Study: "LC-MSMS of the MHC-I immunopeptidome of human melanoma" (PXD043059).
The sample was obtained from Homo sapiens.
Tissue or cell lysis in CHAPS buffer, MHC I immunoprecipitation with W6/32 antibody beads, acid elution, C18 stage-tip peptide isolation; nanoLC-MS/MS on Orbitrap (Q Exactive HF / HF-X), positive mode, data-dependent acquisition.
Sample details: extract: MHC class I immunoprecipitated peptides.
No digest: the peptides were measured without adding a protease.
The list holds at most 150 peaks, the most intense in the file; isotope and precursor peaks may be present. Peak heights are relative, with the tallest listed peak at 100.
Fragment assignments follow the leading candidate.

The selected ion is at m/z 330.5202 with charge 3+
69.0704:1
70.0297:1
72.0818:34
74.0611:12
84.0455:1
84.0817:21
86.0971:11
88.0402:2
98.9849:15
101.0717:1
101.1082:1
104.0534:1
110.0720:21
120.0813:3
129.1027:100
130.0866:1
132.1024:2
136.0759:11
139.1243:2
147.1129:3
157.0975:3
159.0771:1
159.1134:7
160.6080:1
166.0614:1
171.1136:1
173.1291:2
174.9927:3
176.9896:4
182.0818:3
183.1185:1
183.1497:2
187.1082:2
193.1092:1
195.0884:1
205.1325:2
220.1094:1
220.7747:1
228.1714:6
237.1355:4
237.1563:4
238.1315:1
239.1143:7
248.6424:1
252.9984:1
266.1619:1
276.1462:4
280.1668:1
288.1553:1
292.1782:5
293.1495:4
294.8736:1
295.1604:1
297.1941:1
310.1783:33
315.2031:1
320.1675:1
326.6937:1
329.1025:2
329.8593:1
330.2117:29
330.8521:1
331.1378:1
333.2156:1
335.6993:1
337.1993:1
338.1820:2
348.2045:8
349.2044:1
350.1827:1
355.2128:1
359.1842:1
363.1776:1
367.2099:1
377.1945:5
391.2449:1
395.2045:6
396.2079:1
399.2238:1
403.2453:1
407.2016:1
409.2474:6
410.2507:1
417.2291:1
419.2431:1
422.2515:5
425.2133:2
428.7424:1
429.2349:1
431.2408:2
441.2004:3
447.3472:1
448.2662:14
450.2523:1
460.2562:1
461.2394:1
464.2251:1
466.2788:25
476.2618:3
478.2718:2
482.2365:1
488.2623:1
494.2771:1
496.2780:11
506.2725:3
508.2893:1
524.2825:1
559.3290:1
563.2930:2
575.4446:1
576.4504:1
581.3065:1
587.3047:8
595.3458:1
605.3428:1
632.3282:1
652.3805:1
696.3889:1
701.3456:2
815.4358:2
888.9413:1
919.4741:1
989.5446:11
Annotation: y1 +Y = 182.0818 | y2 +K = 310.1783 | y3 +V = 409.2474 | y4 +S = 496.2780 | y4 2+ = 248.6424 | y5 +V = 595.3458 | y6 +T = 696.3889 | y7 2+ +H = 417.2291 | b2 +GV = 157.0975 | b4 +HT = 395.2045 | b5 +V = 494.2771 | b6 +S = 581.3065 | y2-NH3 = 293.1495 | y4-H2O = 478.2718 | y7-H2O = 815.4358 | b3-H2O = 276.1462 | b4-H2O = 377.1945 | b5-H2O = 476.2618 | b6-H2O = 563.2930 | a2 = 129.1027 | a3 = 266.1619 | a4 = 367.2099 | a5 = 466.2788 | parent = 989.5446 | int VS-CO = 159.1134 | int VS = 187.1082 | int VK = 228.1714 | int VH = 237.1355 | int HT = 239.1143 | int TVS = 288.1553 | int SVK-H2O = 297.1941 | int SVK = 315.2031 | int VHT = 338.1820 | int HTVS = 425.2133 | immonium V = 72.0818 | immonium T = 74.0611 | immonium K-NH3 = 84.0817 | immonium K = 101.1082 | immonium H = 110.0720 | immonium Y = 136.0759 | b4 isotope = 396.2079 | y3 isotope = 410.2507
Assignment: GVHTVSVKY 99%
Elemental formula: C45H72N12O13 | Error: +4.6 ppm | Bond coverage: 7 of 8 | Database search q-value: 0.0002